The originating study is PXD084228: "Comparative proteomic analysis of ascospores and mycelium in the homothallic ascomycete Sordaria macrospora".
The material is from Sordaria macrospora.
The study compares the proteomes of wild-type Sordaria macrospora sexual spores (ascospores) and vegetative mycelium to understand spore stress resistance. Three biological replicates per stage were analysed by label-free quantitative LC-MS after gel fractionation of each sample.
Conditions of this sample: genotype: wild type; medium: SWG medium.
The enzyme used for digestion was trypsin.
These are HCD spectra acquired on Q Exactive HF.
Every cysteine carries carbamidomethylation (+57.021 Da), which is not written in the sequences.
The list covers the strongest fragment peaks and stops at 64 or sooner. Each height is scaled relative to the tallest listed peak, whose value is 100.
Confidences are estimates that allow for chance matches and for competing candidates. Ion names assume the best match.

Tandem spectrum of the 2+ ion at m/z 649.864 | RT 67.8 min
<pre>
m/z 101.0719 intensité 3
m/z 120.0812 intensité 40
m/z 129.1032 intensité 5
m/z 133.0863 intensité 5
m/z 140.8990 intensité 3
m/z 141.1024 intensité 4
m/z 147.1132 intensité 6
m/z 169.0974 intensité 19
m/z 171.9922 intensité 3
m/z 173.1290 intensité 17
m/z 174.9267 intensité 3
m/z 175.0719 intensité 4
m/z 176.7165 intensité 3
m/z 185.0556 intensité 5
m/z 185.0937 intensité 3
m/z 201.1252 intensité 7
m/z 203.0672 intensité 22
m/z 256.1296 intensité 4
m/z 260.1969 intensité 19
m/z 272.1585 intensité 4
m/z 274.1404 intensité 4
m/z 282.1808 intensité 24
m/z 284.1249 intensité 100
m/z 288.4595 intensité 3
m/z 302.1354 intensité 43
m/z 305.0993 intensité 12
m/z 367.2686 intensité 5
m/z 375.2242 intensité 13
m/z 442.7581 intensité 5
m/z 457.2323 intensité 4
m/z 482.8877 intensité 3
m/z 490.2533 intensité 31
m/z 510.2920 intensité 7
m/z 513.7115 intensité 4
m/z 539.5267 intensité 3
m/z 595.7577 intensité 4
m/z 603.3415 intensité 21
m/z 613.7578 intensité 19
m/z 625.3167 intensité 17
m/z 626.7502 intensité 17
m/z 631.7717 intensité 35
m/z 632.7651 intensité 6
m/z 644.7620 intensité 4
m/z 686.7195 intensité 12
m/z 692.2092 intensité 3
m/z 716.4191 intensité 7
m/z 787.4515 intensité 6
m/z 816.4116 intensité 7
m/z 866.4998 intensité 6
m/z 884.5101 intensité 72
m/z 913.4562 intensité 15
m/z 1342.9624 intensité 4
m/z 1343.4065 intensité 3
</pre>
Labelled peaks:
- 129.1032: y1-H2O
- 141.1024: internal-PA-CO
- 147.1132: y1
- 169.0974: internal-PA
- 175.0719: a2
- 185.0556: b2-H2O
- 203.0672: b2
- 260.1969: y2
- 274.1404: a3
- 282.1808: internal-IPA
- 284.1249: b3-H2O
- 302.1354: b3
- 375.2242: y3
- 442.7581: y8 2+
- 457.2323: internal-LLN(+0.98)D
- 490.2533: y4
- 510.2920: internal-PALLN(+0.98)
- 603.3415: y5
- 625.3167: internal-PALLN(+0.98)D
- 716.4191: y6
- 787.4515: y7
- 866.4998: y8-H2O
- 884.5101: y8
Peptide: DSVIPALLN(+0.98)DLK
Probability: 99%
Chemical formula: C58H99N13O20
Calculated mass: 1297.7129 Da
Matched intensity: 63%
Protein's organism: Sordaria macrospora
Measured neutral mass: 1297.713 Da
Order not shown by the fragments: D1-S2